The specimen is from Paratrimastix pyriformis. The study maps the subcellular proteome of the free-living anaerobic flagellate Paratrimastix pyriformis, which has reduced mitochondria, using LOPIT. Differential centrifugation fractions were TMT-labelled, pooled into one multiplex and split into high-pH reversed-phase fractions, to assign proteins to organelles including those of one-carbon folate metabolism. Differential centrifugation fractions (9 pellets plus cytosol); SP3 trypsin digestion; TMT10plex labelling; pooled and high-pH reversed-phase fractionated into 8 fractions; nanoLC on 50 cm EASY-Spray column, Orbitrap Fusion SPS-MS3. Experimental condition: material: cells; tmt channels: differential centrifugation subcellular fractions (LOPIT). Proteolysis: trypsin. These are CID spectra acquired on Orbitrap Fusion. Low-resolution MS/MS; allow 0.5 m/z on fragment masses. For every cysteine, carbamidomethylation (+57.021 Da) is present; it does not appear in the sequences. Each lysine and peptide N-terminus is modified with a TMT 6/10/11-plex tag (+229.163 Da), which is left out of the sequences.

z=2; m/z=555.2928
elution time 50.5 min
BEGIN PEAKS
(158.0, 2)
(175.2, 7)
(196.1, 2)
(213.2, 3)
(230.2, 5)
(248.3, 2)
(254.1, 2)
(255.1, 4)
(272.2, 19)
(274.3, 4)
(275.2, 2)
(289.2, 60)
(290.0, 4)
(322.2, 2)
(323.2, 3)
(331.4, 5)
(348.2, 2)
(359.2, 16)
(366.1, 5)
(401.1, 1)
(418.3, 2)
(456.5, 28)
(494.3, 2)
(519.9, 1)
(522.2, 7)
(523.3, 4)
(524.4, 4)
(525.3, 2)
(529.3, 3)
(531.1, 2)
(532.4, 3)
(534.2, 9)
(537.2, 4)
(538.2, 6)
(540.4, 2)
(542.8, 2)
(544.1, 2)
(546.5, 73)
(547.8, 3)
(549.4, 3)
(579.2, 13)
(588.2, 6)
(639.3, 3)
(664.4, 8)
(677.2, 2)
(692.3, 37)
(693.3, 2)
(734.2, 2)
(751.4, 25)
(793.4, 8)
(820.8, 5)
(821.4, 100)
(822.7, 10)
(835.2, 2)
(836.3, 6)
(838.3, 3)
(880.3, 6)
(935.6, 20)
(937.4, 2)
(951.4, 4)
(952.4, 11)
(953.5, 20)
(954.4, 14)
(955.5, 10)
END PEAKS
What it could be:
1. EYGIENR [99%]
Monoisotopic mass: 1108.5716 Da
Precursor error: -0.5 ppm
Intensity explained: 65%
Backbone bonds with an ion: 6 of 6
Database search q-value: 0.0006
Source protein: Uncharacterized protein (PAPYR_5278, A0ABQ8UHR1)
Position in protein: 483-489
Taxon: Paratrimastix pyriformis
Measured neutral mass: 1108.571 Da
Stretches of unproven order: none
Peak assignments:
| m/z | ion |
|---|---|
| 175.2 | y1+ |
| 272.2 | y2-NH3+ |
| 289.2 | y2+ |
| 359.2 | b1+ |
| 418.3 | y3+ |
| 494.3 | a2+ |
| 522.2 | b2+ |
| 546.5 | parent-H2O++ |
| 579.2 | b3+ |
| 588.2 | y5+ |
| 664.4 | a4+ |
| 692.3 | b4+ |
| 693.3 | b4+ isotope |
| 734.2 | y6-NH3+ |
| 751.4 | y6+ |
| 793.4 | a5+ |
| 821.4 | b5+ |
| 935.6 | b6+ |